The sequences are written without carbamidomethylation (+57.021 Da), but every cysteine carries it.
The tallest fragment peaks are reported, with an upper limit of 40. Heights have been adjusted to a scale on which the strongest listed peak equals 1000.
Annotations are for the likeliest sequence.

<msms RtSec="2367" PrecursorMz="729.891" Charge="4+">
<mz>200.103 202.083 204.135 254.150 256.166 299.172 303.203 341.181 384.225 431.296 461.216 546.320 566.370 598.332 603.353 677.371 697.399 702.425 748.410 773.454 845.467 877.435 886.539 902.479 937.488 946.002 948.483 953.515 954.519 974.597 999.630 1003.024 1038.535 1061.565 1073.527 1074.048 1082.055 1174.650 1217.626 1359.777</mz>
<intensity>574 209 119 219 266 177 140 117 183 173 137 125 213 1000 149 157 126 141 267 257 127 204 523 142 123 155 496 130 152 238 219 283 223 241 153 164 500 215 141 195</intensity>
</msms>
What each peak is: 204.14 y(2)+; 303.20 y(3)+; 431.30 y(4)+; 546.32 y(5)+; 677.37 y(6)+; 748.41 y(7)+; 877.44 y(8)+; 948.48 y(9)+; 1061.57 y(10)+; 1174.65 y(11)+; 1359.78 y(13)+; 902.48 y(17)++; 946.00 y(18)++; 1003.02 y(19)++; 1038.54 y(20)++; 1082.06 y(21)++; 1217.63 y(24)++; 256.17 b(3)+; 384.23 b(4)+; 937.49 y(18)-NH3++; 1073.53 y(21)-NH3++; 200.10 AQ internal; 202.08 NS internal; 299.17 AQV internal
First choice: AIAQVGTISANSDETVGKLIAEAMDKVGK (99%)
PTMs: none
Molecular formula: C124H214N34O44S
Theoretical neutral mass: 2915.5274 Da
Share of listed intensity explained: 58%
Bond coverage: 19 of 28
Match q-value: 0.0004
Neutral mass: 2915.535 Da
Residues whose order the peaks leave open: A1-A3, G6-I8, D13-V16, G17-K18, G28-K29

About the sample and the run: Digestion: trypsin. Acquisition: HCD on Q Exactive HF.